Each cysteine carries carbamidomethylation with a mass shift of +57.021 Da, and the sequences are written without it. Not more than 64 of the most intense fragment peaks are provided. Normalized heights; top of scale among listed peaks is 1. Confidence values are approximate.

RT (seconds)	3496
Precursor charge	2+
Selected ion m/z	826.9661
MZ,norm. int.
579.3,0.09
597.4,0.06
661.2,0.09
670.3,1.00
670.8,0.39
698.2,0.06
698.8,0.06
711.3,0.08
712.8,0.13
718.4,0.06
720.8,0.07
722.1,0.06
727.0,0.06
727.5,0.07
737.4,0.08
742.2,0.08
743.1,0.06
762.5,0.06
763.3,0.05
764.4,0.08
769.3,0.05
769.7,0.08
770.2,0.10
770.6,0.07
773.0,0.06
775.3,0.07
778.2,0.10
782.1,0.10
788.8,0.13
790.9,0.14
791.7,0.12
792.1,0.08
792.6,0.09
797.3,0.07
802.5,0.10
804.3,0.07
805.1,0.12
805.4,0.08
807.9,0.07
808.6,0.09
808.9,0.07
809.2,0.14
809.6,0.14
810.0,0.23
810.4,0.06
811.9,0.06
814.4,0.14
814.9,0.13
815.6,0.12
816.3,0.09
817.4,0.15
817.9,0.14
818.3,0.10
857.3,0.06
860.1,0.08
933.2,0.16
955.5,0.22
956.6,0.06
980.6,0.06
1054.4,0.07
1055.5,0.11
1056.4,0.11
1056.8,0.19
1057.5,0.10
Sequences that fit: {"EAIPSVTPSTPLTALR": "90%"}
Mods: none | Chemical formula: C73H125N19O24 | Calculated mass: 1651.9145 Da | Precursor mass error: +1.9 ppm | Bond coverage: 3 of 15 | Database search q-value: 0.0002 | Observed mass: 1651.918 Da | Residues the ladder does not order: E1-V6, P8-T10, P11-R16
Fragment assignments: b(6)-H2O = 579.3, b(6) = 597.4, y(6) = 670.3, p-H2O 2+ = 817.9, y(9) = 955.5, y(9) 13C = 956.6

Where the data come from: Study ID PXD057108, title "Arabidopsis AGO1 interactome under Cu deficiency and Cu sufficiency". Species: Arabidopsis thaliana. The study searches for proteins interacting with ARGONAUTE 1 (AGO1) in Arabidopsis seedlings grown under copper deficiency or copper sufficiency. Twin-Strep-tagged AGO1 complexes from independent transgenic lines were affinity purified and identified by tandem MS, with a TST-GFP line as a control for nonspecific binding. The sample: strain: Col-0; material: seedlings; time: 12 days growth; extract: Strep-Tactin affinity purification of TST-AGO1 complexes. Digested with trypsin. Which instrument and fragmentation? Orbitrap Fusion and CID. Fragment tolerance: 0.5 m/z.